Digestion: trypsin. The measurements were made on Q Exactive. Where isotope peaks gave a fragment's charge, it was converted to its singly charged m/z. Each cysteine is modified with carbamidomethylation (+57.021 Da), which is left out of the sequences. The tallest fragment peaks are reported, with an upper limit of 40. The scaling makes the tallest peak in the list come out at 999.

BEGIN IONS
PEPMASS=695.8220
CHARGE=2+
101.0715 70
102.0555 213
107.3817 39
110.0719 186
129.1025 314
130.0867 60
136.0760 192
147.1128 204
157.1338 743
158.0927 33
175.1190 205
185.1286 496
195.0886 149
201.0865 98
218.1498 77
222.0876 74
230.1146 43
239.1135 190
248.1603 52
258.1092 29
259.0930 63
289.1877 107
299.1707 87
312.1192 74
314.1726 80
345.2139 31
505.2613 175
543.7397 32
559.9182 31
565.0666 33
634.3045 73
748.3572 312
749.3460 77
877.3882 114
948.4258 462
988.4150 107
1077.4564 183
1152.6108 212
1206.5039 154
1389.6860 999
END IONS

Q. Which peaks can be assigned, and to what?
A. y1 +K = 147.1128, y2 +A = 218.1498, y3 +A = 289.1877, y5 +TD = 505.2613, y6 +E = 634.3045, y8 +EN = 877.3882, y9 +A = 948.4258, y11 +EE = 1206.5039, b2 +AL = 185.1286, b3 +E = 314.1726, y1-H2O = 129.1025, y1-NH3 = 130.0867, a2 = 157.1338, int(EA) = 201.0865, int(DAA) = 258.1092, int(EE) = 259.0930, imm(E) = 102.0555

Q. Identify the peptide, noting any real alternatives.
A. ALEEAENETDAAK
Est. probability: 99%
Other possibilities: n/a

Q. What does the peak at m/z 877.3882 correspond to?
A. m/z 877.3882, ion y8, the last 8 residues (ENETDAAK), charge 1+.